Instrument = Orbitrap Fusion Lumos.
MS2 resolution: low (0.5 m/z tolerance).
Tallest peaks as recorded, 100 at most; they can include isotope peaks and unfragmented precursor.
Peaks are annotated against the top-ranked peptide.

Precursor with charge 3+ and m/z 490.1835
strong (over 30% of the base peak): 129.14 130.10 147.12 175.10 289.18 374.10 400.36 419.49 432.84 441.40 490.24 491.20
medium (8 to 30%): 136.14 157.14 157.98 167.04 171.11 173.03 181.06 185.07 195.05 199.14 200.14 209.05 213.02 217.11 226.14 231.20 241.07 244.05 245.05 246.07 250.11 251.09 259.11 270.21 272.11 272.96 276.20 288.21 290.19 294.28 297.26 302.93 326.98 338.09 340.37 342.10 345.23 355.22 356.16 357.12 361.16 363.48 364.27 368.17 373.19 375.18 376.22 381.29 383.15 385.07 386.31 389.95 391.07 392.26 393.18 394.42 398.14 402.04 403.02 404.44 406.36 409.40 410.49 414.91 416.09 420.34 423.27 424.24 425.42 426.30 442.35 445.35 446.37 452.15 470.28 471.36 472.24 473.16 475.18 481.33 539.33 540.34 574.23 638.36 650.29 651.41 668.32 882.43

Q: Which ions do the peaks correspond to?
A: y1 +K 147.12 | y2 +E 276.20 | y3 +P 373.19 | y4 +P 470.28 | y7²⁺ +AES(ph) 419.49 | b2 +EE 259.11 | b3 +D 374.10 | y1-H2O 129.14 | y3-H2O 355.22 | b2²⁺ or y1-NH3 130.10 | y5-H3PO4 or y9-H2O²⁺ 539.33

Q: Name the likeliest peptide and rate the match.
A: EEDEEAES(ph)PPEK
Assignment confidence: 99%